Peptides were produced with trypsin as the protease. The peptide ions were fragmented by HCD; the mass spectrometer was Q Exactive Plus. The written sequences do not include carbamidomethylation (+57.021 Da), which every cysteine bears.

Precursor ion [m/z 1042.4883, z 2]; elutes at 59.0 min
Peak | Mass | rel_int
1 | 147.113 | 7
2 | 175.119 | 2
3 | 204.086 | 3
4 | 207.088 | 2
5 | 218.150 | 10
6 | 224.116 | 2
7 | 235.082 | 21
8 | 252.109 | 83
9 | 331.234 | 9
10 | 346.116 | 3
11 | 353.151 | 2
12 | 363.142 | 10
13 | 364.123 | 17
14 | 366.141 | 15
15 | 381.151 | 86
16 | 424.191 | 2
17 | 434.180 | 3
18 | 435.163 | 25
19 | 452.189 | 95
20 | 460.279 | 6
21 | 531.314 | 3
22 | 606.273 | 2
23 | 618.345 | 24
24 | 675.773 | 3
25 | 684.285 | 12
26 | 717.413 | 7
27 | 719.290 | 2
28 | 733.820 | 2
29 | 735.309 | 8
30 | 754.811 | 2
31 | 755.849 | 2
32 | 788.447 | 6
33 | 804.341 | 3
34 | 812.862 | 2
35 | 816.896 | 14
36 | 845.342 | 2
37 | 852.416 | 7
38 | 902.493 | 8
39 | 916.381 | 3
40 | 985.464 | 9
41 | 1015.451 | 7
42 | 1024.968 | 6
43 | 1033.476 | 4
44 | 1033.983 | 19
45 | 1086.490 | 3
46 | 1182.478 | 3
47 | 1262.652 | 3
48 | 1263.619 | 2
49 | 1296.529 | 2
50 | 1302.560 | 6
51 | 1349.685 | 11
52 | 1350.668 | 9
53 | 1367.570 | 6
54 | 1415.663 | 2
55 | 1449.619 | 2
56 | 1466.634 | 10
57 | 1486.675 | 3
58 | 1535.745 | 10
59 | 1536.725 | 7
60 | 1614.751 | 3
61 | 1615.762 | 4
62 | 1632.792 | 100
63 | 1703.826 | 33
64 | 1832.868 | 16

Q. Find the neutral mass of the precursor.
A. Using (m/z − 1.00728) × 2, the mass is 2082.962 Da.

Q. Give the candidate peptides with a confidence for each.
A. NHEAPGESSCLNAVSAELAK - firm

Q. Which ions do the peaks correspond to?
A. 1632.79 -> y16, 452.19 -> b4, 381.15 -> b3, 252.11 -> b2, 1703.83 -> y17, 435.16 -> b4-NH3, 618.35 -> y6, 235.08 -> b2-NH3, 1033.98 -> prec-NH3++, 364.12 -> b3-NH3, 1832.87 -> y18, 816.90 -> y16++, 684.29 -> b13++, 1349.69 -> y13, 1535.75 -> y15, 1466.63 -> b14, 363.14 -> b3-H2O, 218.15 -> y2, 985.46 -> y19++, 331.23 -> y3, 735.31 -> b7, 902.49 -> y9, 852.42 -> y17++, 147.11 -> y1, 717.41 -> y7, 1367.57 -> b13, 460.28 -> y4, 788.45 -> y8, 1615.76 -> y16-NH3, 1033.48 -> prec-H2O++, 1182.48 -> b11, 434.18 -> b4-H2O, 531.31 -> y5, 1262.65 -> y12, 675.77 -> b13-NH3++, 733.82 -> b14++, 424.19 -> a4, 224.12 -> a2, 1449.62 -> b14-NH3, 1296.53 -> b12, 812.86 -> b16++

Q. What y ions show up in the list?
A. y1, y2, y3, y4, y5, y6, y7, y8, y9, y12, y13, y15, y16, y17, y18 and y19.

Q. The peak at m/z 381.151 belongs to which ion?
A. The peak at m/z 381.151 belongs to b3, i.e. the first 3 residues (NHE), charge 1+.

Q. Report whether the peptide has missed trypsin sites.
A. Missed sites: 0.

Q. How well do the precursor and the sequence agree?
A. A theoretical m/z of 1042.4893 puts the error at -1.0 ppm.